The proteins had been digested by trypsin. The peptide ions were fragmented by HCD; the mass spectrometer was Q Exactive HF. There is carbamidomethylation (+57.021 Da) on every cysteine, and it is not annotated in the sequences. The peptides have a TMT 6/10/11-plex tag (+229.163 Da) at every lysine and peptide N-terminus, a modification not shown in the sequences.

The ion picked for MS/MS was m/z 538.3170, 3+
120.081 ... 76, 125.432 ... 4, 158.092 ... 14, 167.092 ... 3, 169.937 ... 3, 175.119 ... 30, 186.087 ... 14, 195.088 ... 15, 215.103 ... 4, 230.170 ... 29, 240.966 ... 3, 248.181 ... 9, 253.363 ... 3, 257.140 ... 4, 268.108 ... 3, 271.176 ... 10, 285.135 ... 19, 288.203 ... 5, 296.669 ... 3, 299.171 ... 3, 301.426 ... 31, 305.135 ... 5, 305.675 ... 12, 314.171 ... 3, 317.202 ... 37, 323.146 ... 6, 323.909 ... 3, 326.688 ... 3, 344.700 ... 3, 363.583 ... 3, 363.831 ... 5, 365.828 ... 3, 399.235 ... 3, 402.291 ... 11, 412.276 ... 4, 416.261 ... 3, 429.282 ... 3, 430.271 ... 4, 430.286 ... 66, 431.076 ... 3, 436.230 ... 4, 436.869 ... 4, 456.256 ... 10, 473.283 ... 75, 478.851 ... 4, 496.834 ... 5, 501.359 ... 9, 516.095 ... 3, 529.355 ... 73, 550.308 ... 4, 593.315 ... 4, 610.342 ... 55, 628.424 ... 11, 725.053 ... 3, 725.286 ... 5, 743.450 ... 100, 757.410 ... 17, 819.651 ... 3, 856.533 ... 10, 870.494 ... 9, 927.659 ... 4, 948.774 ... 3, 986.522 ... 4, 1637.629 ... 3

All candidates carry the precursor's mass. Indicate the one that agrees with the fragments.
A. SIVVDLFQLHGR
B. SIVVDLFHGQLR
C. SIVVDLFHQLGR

SIVVDLFHGQLR, labeled B.

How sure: secure
Annotated peaks: y1 +R 175.119; y2 +L 288.203; y3 +Q 416.261; y4 +G 473.283; y5 +H 610.342; y5²⁺ 305.675; y6 +F 757.410; y7 +L 870.494; b1 +S 317.202; b2 +I 430.286; b3 +V 529.355; b4 +V 628.424; b5 +D 743.450; b6 +L 856.533; y1-NH3 158.092; y2-NH3 271.176; y3-NH3 399.235; y4-NH3 456.256; y5-NH3 593.315; b2-H2O 412.276; a2 402.291; a3 501.359; int(HG-CO) 167.092; int(GQ) 186.087; int(HG) 195.088; int(VD) 215.103; int(FH-CO) 257.140; int(FH) 285.135; int(GQL) 299.171; int(VVD) 314.171; int(HGQ) 323.146; int(HGQL) 436.230; F immonium 120.081; whole tag 230.170